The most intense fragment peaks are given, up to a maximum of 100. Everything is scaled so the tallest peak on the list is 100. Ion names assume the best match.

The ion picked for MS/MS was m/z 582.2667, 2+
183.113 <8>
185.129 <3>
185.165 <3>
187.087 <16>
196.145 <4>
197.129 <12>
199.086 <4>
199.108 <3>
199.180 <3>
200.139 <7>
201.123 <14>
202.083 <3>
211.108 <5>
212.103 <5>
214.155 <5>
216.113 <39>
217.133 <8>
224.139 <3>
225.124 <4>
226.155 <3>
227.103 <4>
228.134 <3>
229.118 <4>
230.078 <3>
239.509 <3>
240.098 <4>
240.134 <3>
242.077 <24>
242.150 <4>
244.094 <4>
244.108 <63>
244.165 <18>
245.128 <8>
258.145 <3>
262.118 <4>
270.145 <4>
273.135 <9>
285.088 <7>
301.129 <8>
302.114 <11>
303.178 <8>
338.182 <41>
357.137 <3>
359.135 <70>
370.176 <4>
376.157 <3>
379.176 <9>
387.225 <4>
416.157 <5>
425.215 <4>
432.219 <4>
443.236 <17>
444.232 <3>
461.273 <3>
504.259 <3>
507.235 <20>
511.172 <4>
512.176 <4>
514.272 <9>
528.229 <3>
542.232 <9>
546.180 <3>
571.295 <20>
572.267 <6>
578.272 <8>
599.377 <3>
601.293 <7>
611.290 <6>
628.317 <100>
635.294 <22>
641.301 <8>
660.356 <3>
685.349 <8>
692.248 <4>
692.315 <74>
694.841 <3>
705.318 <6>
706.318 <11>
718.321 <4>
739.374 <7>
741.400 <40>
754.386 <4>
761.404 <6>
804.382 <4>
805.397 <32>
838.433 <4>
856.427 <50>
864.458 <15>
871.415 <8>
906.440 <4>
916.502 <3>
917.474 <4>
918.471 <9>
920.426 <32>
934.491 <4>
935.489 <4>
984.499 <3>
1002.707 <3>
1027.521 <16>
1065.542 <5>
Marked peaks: 628.317 y8-CH4SO | 692.315 y8 | 359.135 b3 | 244.108 b2 | 856.427 y10-CH4SO | 741.400 y9-CH4SO | 216.113 a2 | 805.397 y9 | 920.426 y10 | 635.294 y7 | 571.295 y7-CH4SO | 507.235 y5 | 443.236 y5-CH4SO | 514.272 y6-CH4SO | 379.176 y3 | 578.272 y6 | 228.134 internal LGG
Ranked matches:
1. GWDLGGAGAGM(ox)R (confident, 99%)
PTMs: oxidation on M11; Formula: C48H74N16O16S; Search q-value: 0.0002; Species: Chlorobaculum tepidum; Measured neutral mass: 1162.519 Da

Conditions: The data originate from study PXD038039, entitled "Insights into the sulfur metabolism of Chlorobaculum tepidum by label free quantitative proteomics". The sample is from Chlorobaculum tepidum TLS. Recorded for this sample: material: extracellular sulfur globules; time: 40 hours post incubation. Proteolysis was carried out with trypsin. Which fragmentation method? HCD.